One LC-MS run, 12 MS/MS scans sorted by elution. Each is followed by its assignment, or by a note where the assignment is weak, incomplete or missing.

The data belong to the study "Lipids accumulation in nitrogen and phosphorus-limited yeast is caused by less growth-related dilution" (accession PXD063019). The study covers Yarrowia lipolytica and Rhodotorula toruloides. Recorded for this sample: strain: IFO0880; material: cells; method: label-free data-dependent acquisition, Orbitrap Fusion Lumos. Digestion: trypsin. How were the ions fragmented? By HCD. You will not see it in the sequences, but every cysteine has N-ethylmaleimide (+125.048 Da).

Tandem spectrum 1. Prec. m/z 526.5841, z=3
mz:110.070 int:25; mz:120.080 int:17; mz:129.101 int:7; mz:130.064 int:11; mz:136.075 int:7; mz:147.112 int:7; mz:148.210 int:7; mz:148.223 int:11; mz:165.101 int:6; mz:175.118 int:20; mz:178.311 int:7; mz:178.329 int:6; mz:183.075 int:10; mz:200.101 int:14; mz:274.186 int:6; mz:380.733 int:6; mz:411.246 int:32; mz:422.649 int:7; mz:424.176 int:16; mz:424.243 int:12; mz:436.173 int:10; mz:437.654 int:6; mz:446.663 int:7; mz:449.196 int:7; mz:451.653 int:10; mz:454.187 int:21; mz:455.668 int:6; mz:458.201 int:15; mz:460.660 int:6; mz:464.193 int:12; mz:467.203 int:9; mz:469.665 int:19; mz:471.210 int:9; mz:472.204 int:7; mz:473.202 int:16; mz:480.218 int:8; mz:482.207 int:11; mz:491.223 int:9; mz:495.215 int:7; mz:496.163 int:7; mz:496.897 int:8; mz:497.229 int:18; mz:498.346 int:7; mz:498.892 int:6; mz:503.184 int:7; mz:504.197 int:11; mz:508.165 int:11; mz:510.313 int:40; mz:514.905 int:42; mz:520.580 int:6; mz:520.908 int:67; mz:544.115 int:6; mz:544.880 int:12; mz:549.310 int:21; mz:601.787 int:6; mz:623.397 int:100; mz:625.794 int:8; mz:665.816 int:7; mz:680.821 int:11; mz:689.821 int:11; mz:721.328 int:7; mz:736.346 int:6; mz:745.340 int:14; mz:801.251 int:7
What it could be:
1) AQQEYSSHLVHVR plus an aluminium ion in place of three protons (+23.958 Da), site not determined: 0.90
Measured neutral mass: 1576.730 Da
Fragment assignments:
110.07,immonium H
136.08,immonium Y
175.12,y1
183.08,b2-NH3
200.10,b2
274.19,y2
380.73,y6 2+
411.25,y3
424.24,y7 2+
469.67,b8-NH3 2+
510.31,y4
520.58,prec-H2O 3+
520.91,prec-NH3 3+
623.40,y5
625.79,y10 2+
680.82,y11-H2O 2+
689.82,y11 2+
745.34,y12-NH3 2+
801.25,b7-NH3

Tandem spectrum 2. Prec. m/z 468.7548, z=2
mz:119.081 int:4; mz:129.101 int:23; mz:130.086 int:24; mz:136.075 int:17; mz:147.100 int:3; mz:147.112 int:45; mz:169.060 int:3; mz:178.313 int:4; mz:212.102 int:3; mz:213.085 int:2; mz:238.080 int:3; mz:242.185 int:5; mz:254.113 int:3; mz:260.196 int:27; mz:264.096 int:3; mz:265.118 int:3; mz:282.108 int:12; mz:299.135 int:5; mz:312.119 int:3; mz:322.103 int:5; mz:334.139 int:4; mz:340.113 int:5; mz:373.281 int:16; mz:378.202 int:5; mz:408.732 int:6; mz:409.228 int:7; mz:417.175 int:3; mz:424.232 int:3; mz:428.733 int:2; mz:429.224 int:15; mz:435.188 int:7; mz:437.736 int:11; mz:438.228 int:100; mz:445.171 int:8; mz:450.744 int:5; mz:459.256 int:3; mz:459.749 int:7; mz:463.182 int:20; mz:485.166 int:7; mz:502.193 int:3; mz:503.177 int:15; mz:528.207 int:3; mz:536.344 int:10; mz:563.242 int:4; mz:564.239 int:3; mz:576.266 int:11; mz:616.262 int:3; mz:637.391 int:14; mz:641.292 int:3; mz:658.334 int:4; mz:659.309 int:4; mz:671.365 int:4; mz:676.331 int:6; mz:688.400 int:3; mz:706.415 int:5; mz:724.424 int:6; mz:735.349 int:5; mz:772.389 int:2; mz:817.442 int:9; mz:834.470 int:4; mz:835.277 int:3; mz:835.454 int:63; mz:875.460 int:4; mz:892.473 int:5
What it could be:
1) TQ[Ammonia-loss]STYLLK: 0.70
Measured neutral mass: 935.495 Da
Fragment assignments:
129.10,y1-H2O
130.09,y1-NH3
136.08,immonium Y
147.11,y1
213.09,b2
242.19,y2-H2O
260.20,y2
265.12,int. TY
282.11,b3-H2O
373.28,y3
378.20,int. TYL
409.23,y7-H2O 2+
459.75,prec-H2O 2+
463.18,int. Q[Ammonia-loss]STY
536.34,y4
637.39,y5
659.31,b6-H2O
706.42,y6-H2O
724.42,y6
772.39,b7-H2O
817.44,y7-H2O
835.45,y7

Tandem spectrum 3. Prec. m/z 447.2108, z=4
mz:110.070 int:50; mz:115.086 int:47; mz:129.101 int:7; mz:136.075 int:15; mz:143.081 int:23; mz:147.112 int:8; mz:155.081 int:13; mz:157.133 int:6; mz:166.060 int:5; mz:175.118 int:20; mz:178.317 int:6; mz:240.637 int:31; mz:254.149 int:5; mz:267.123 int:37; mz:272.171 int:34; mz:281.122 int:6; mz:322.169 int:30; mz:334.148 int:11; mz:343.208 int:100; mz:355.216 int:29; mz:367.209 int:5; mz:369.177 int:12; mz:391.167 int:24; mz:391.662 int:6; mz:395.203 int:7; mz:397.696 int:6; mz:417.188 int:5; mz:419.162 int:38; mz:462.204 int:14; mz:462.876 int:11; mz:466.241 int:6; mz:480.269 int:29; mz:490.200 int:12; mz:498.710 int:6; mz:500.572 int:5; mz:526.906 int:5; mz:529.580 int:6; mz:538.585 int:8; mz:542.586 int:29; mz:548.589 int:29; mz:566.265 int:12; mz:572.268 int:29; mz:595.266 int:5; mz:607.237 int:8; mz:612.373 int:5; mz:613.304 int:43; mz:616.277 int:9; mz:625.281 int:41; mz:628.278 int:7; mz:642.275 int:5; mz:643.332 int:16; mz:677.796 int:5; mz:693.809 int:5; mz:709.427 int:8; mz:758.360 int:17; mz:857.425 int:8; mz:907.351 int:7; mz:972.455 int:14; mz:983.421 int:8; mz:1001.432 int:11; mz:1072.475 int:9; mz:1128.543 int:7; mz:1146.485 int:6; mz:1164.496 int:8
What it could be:
1) AAGSIHPGVDVDYHAPR + an aluminium ion in place of three protons (+23.958 Da) (site open): 0.90
Measured neutral mass: 1784.814 Da
Fragment assignments:
110.07,immonium H
115.09,a2
136.08,immonium Y
143.08,b2
155.08,int. PG
175.12,y1
240.64,y4 2+
254.15,int. PGV
272.17,y2
322.17,y5 2+
343.21,y3
395.20,int. GSIH
417.19,y11 3+
462.88,y12 3+
480.27,y4
490.20,y8-NH3 2+
498.71,y8 2+
500.57,y13 3+
529.58,y14 3+
548.59,y15 3+
572.27,y16 3+
616.28,y11-H2O 2+
625.28,y11 2+
643.33,y5
693.81,y12 2+
758.36,y6
857.43,y7

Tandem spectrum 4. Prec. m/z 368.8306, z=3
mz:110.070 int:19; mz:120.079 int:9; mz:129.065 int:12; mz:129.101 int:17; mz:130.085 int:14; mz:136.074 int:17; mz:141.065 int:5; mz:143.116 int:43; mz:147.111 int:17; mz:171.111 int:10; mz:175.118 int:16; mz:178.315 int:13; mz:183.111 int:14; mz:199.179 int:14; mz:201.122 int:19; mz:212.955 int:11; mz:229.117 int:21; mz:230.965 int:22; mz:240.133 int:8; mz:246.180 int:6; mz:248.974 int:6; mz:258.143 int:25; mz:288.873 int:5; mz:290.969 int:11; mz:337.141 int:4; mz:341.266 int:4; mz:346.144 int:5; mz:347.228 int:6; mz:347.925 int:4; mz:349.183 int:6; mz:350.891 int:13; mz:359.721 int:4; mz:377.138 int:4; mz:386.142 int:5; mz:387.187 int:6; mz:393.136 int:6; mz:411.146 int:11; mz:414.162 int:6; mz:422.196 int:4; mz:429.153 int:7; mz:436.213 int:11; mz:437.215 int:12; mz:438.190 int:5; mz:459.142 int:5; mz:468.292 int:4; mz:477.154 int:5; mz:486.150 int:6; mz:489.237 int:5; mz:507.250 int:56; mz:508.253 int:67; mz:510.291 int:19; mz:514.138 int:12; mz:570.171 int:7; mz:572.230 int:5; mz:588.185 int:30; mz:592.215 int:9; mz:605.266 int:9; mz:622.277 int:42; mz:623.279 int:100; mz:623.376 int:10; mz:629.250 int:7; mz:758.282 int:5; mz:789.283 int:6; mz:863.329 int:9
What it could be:
1) AGLGDVYEEK with an aluminium ion in place of three protons (+23.958 Da) (unlocalised): 0.90
Measured neutral mass: 1103.470 Da
Fragment assignments:
129.07,b2
129.10,y1-H2O
130.09,y1-NH3
136.07,immonium Y
147.11,y1
258.14,y2-H2O
337.14,y5-H2O 2+
346.14,y5 2+
411.15,y3-H2O
429.15,y3
592.22,y4
789.28,y6-NH3
863.33,y7

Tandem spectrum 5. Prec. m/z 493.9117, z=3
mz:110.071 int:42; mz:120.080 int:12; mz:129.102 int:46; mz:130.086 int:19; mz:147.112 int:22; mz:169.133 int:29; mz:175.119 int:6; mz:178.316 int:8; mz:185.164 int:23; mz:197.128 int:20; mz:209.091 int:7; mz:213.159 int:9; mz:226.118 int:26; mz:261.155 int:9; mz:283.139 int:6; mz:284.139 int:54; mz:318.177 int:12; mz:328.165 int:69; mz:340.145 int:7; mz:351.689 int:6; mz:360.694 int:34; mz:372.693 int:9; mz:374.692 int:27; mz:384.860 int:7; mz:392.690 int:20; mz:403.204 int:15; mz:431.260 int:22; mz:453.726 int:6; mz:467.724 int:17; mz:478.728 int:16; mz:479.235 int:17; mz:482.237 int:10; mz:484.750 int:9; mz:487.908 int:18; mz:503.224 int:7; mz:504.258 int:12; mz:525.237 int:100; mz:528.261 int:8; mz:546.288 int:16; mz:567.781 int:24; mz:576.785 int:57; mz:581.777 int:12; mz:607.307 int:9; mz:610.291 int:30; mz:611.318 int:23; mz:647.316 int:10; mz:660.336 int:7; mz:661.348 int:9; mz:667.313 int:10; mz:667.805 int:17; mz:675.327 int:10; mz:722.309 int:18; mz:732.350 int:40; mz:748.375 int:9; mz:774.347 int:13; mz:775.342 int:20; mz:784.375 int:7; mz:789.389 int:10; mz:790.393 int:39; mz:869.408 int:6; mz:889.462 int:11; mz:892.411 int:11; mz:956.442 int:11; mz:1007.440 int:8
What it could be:
1) FPT[Dehydrated]PVSHGEDLGNK: 0.80
Measured neutral mass: 1478.713 Da
Fragment assignments:
110.07,immonium H
120.08,immonium F
129.10,y1-H2O
130.09,y1-NH3
147.11,y1
169.13,int. PV-CO
197.13,int. PV
261.16,y2
318.18,y3
328.17,b3
374.69,b7 2+
384.86,y11 3+
403.20,b8 2+
431.26,y4
467.72,b9 2+
478.73,y9 2+
487.91,prec-H2O 3+
525.24,b10 2+
528.26,y10 2+
546.29,y5
567.78,y11-H2O 2+
576.79,y11 2+
581.78,b11 2+
610.29,b12 2+
611.32,b6
667.31,b13 2+
675.33,y6
732.35,y7
748.38,b7
869.41,y8
956.44,y9

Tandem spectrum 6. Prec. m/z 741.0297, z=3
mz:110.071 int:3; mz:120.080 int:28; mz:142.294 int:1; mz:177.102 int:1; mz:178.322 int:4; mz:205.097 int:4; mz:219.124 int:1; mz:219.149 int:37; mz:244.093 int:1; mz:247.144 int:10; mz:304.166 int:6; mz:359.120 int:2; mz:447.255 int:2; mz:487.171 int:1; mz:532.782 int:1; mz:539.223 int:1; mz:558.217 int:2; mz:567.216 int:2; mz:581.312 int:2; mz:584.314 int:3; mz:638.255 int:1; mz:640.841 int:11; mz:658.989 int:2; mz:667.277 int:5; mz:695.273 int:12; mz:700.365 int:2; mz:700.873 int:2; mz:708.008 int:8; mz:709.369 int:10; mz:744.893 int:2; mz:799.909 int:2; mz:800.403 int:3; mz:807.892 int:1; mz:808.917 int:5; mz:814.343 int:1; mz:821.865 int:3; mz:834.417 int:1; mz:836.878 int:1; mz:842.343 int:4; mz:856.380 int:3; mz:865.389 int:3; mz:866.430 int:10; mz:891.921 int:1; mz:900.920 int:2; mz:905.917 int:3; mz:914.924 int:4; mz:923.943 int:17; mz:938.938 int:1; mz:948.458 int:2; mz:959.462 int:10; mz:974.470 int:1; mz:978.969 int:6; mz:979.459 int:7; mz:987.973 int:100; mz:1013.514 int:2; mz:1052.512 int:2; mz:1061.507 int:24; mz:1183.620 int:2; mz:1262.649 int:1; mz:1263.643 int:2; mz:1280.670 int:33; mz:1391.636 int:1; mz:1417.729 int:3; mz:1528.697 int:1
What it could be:
1) VFGADDQAHPAVH[Oxidation]YLHNSVK: 0.70
Measured neutral mass: 2220.067 Da
Fragment assignments:
110.07,immonium H
120.08,immonium F
177.10,int. FG-CO
205.10,int. FG
219.15,a2
244.09,int. DQ
247.14,b2
304.17,b3
359.12,int. DDQ
447.26,y4
584.31,y5
640.84,y11 2+
658.99,y18 3+
700.37,y12-H2O 2+
708.01,y19 3+
709.37,y12 2+
744.89,y13 2+
799.91,y14-H2O 2+
800.40,y14-NH3 2+
808.92,y14 2+
866.43,y15 2+
923.94,y16 2+
959.46,y17 2+
978.97,y18-H2O 2+
987.97,y18 2+
1013.51,y8
1061.51,y19 2+
1183.62,y10
1263.64,y11-NH3
1280.67,y11
1417.73,y12

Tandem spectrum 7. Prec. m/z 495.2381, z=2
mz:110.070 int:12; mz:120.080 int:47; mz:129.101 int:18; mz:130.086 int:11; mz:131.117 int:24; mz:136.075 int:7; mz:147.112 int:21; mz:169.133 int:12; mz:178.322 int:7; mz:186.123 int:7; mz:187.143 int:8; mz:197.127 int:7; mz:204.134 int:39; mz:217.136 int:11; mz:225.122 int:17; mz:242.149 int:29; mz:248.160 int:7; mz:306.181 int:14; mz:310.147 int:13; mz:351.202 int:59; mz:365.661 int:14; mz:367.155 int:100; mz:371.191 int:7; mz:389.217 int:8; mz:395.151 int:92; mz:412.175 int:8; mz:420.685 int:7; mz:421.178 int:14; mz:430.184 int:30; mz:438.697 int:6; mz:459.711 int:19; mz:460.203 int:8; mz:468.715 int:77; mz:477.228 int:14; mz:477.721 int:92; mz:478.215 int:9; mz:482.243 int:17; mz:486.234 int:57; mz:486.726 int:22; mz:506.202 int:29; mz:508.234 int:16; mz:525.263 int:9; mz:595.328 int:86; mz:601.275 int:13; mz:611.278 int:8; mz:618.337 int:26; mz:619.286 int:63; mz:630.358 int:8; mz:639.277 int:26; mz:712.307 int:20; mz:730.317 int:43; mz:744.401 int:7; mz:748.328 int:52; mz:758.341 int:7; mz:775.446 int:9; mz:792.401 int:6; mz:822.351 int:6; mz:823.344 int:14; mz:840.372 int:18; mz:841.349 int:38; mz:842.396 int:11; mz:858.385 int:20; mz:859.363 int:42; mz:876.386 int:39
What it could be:
1) LQELMFGK + an aluminium ion in place of three protons (+23.958 Da) (site open): 0.90
Measured neutral mass: 988.462 Da
Fragment assignments:
120.08,immonium F
129.10,y1-H2O
130.09,y1-NH3
147.11,y1
186.12,y2-H2O
204.13,y2
225.12,b2-NH3
242.15,b2
351.20,y3
365.66,y6-H2O 2+
367.16,a3
395.15,b3
430.18,y7-NH3 2+
438.70,y7 2+
482.24,y4
486.23,prec-H2O 2+
486.73,prec-NH3 2+
508.23,b4
595.33,y5
611.28,a5
639.28,b5
730.32,y6-H2O
748.33,y6
859.36,y7-NH3
876.39,y7

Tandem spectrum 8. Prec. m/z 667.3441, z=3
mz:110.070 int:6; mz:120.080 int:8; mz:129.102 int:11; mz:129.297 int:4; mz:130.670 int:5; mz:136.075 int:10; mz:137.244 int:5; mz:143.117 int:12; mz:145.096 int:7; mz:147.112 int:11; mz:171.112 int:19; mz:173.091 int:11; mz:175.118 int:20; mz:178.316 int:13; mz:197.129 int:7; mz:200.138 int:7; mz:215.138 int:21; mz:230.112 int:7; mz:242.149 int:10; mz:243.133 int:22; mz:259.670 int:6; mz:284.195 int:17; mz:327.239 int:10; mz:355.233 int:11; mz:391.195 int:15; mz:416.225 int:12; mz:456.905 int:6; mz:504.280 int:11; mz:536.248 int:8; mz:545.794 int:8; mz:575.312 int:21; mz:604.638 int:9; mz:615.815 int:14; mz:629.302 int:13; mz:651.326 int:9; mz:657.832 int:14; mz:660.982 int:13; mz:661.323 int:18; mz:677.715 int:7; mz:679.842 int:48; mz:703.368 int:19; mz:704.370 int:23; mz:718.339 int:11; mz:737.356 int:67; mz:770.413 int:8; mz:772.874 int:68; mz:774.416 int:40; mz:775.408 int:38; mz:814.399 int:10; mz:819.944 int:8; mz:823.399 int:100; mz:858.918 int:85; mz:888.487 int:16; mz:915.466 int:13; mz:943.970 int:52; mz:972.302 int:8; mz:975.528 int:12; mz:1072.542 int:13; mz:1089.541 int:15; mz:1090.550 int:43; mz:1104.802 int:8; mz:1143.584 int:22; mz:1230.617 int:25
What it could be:
1) IGLATADGASAN[Ammonia-loss]GGSLFNRPK: 0.70
Measured neutral mass: 1999.010 Da
Fragment assignments:
120.08,immonium F
129.10,y1-H2O
143.12,a2
145.10,int. AT-CO
147.11,y1
171.11,b2
173.09,int. AT
230.11,int. ASA
242.15,int. GLA
284.20,b3
327.24,a4
355.23,b4
615.82,y12 2+
651.33,y13 2+
679.84,y14 2+
737.36,y15 2+
770.41,b9
772.87,y16 2+
814.40,y17-H2O 2+
823.40,y17 2+
858.92,y18 2+
915.47,y19 2+
943.97,y20 2+
975.53,y9
1072.54,y10
1143.58,y11
1230.62,y12

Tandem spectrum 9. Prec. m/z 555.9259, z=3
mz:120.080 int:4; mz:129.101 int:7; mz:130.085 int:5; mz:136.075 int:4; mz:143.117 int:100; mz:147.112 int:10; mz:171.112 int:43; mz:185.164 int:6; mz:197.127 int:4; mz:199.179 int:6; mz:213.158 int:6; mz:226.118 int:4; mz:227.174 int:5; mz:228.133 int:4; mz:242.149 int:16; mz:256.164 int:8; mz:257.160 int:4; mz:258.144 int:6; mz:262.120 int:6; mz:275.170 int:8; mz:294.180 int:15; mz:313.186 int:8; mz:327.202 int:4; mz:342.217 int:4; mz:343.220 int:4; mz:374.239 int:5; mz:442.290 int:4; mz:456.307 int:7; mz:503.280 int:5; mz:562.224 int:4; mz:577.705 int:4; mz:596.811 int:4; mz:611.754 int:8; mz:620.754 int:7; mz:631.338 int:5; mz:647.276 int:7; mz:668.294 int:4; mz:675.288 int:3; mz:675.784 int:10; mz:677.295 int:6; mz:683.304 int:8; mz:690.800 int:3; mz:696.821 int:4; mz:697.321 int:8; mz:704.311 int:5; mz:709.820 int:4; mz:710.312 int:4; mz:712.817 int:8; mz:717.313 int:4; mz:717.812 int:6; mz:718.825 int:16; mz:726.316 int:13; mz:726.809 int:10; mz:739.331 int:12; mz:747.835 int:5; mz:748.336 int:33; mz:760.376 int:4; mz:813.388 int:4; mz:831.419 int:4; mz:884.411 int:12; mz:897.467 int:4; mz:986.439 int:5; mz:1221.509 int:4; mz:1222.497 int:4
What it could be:
1) AVAALLNEAEQEVQK with an iron(III) ion in place of three protons (+52.911 Da); the site is not settled: 0.90
Species: Rhodotorula toruloides | Measured neutral mass: 1664.756 Da
Fragment assignments:
129.10,y1-H2O
130.09,y1-NH3
143.12,a2
147.11,y1
171.11,b2
199.18,int. LL-CO
227.17,int. LL
228.13,int. LN
242.15,b3
256.16,int. AAL
257.16,y2-H2O
258.14,y2-NH3
275.17,y2
313.19,b4
374.24,y3
503.28,y4
611.75,y10-H2O 2+
620.75,y10 2+
631.34,y5
668.29,y11-H2O 2+
677.30,y11 2+
712.82,y12 2+
739.33,y13-H2O 2+
748.34,y13 2+
760.38,y6
831.42,y7
1222.50,y10-H2O

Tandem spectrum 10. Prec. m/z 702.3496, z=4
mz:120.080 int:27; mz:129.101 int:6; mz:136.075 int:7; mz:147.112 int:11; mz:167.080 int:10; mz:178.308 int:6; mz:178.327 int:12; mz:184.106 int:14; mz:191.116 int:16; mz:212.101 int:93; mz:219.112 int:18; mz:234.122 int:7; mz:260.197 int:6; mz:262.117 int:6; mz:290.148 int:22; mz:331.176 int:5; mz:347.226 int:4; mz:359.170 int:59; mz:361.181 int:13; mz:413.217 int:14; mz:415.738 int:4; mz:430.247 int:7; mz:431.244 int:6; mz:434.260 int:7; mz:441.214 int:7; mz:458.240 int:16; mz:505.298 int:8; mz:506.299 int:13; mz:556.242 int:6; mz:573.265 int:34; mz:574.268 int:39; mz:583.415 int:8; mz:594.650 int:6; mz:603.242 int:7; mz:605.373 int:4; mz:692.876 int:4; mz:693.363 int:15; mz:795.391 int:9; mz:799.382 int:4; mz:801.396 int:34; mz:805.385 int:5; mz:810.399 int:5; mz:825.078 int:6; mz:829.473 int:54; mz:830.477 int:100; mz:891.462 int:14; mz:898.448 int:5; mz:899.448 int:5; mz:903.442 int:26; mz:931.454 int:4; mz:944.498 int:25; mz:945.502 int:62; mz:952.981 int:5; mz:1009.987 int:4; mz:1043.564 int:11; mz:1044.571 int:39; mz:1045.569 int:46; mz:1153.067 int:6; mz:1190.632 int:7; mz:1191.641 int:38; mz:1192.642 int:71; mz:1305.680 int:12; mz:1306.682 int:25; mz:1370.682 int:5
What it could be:
1) FAAAPSTAANVPVYQANEEHMPILIK, carrying an aluminium ion in place of three protons (+23.958 Da) at an undetermined site: 0.40
Measured neutral mass: 2805.369 Da
Fragment assignments:
120.08,immonium F
129.10,y1-H2O
136.08,immonium Y
147.11,y1
191.12,a2
219.11,b2
260.20,y2
290.15,b3
361.18,b4
458.24,b5
583.42,y5
805.39,y13 2+
903.44,y15 2+
952.98,y16 2+
1009.99,y17 2+

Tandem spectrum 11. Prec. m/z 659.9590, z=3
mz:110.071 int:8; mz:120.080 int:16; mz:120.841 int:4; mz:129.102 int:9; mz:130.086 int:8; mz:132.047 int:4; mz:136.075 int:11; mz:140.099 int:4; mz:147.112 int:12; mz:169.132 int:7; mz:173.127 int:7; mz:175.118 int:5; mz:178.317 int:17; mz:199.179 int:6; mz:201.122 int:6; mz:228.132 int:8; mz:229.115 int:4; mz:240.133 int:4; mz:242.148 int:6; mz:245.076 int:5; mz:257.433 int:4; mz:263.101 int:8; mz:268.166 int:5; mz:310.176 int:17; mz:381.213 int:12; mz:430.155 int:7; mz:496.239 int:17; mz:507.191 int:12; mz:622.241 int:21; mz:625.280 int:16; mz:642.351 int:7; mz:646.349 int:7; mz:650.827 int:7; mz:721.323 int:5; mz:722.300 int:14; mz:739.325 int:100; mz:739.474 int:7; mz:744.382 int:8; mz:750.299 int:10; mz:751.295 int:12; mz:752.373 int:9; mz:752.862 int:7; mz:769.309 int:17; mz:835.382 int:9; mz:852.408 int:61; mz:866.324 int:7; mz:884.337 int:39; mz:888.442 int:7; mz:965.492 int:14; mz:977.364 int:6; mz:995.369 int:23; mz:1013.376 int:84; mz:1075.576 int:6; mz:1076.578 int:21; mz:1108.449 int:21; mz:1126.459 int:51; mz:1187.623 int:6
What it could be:
1) LSNPGEFDELLNEDAYK, carrying an aluminium ion in place of three protons (+23.958 Da) at an undetermined site: 0.90
Measured neutral mass: 1976.855 Da
Fragment assignments:
120.08,immonium F
129.10,y1-H2O
130.09,y1-NH3
136.08,immonium Y
147.11,y1
173.13,a2
201.12,b2
228.13,int. LN
245.08,int. DE
263.10,int. FD
310.18,y2
381.21,y3
430.16,int. NEDA
496.24,y4
622.24,b6
625.28,y5
722.30,y6-NH3
739.33,y6
751.30,b7-H2O
769.31,b7
835.38,y7-NH3
852.41,y7
866.32,b8-H2O
884.34,b8
965.49,y8
995.37,b9-H2O
1013.38,b9
1108.45,b10-H2O
1126.46,b10

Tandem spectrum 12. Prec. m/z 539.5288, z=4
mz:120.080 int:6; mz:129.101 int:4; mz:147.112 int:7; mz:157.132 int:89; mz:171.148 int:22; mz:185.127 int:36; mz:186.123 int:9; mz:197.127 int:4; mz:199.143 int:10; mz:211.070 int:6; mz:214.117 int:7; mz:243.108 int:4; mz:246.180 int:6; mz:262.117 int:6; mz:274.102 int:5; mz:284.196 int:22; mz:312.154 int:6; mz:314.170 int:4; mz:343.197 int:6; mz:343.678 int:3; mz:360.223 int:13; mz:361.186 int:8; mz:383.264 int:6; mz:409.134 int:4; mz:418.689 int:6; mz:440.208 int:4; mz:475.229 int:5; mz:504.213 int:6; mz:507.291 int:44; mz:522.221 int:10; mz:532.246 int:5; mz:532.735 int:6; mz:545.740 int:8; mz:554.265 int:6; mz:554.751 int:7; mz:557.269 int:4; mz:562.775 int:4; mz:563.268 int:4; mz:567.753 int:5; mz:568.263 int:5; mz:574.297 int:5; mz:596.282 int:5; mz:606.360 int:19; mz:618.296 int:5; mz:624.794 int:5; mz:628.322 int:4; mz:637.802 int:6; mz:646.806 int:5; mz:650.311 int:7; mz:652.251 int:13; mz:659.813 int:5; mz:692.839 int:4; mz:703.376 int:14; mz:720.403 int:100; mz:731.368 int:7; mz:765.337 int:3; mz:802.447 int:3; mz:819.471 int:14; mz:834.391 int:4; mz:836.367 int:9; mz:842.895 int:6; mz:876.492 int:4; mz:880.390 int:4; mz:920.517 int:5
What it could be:
1) AIVVDQTEINQTVNVFNVK plus an aluminium ion in place of three protons (+23.958 Da), site not determined: 0.90
Measured neutral mass: 2154.086 Da
Fragment assignments:
120.08,immonium F
129.10,y1-H2O
147.11,y1
157.13,a2
171.15,int. VV-CO
185.13,b2
186.12,int. VN-CO
199.14,int. VV
214.12,int. VN
243.11,int. NQ
246.18,y2
262.12,int. FN
284.20,b3
343.20,y3-NH3
360.22,y3
361.19,int. NVF
383.26,b4
475.23,int. NVFN
507.29,y4
606.36,y5
650.31,b6
703.38,y6-NH3
720.40,y6
802.45,y7-NH3
819.47,y7
880.39,b8
920.52,y8